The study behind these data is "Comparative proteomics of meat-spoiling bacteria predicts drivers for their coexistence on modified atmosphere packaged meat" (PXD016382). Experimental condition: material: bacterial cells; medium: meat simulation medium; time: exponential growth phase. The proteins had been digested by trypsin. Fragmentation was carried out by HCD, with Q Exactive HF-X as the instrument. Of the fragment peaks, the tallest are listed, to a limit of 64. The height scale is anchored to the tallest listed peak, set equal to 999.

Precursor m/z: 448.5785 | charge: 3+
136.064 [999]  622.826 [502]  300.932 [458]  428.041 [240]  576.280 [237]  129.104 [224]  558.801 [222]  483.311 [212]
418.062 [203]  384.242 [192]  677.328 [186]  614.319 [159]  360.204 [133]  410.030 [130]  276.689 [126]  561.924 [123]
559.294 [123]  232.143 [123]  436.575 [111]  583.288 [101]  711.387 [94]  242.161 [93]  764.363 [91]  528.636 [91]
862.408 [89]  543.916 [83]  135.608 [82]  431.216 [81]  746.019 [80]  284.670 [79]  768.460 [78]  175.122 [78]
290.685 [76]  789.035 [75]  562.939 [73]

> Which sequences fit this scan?
VQRVPSTESQGR, probability 0.99

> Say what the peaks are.
| m/z | ion |
|---|---|
| 175.12 | y1 |
| 232.14 | y2 |
| 242.16 | b4^2+ |
| 290.69 | b5^2+ |
| 360.20 | y3 |
| 384.24 | b3 |
| 431.22 | y8^2+ |
| 483.31 | b4 |
| 558.80 | y10^2+ |
| 576.28 | y5 |
| 614.32 | y11-NH3^2+ |
| 622.83 | y11^2+ |
| 677.33 | y6 |
| 764.36 | y7 |

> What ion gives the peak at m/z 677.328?
It is y6 at m/z 677.328: the last 6 residues (TESQGR), charge 1+.

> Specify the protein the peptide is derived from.
Peptide chain release factor 1 (prfA, A0A2R7ZYJ0, Carnobacterium divergens), residues 183 to 194 (not unique: other genes encoding it, 1).

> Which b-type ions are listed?
b3, b4 and b5.

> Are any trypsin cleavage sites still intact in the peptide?
The sequence shows 1: after R3.